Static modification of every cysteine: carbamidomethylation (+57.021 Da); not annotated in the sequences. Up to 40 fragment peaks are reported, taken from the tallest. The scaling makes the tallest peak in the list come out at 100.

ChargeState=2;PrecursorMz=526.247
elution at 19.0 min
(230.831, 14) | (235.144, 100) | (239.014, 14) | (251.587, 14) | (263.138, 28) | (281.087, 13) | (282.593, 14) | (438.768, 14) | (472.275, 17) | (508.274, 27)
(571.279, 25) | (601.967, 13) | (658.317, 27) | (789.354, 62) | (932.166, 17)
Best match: YVMSHETGK - 90%
PTMs: none
Matched intensity: 61%
Backbone bonds with an ion: 3 of 8
Precursor neutral mass: 1050.479 Da
Explained peaks:
235.144: a2
263.138: b2
571.279: y5
658.317: y6
789.354: y7

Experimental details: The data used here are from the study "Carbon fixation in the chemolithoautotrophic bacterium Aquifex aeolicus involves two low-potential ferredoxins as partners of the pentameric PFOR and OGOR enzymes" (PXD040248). Sample from Aquifex aeolicus. The sample: strain: VF5; material: cells; medium: SME mineral medium with thiosulfate under H2/CO2; time: late exponential phase; extract: total protein extract (5% SDS), S-Trap digestion. Enzyme used for proteolysis: trypsin. Instrument: Q Exactive; fragmentation: HCD.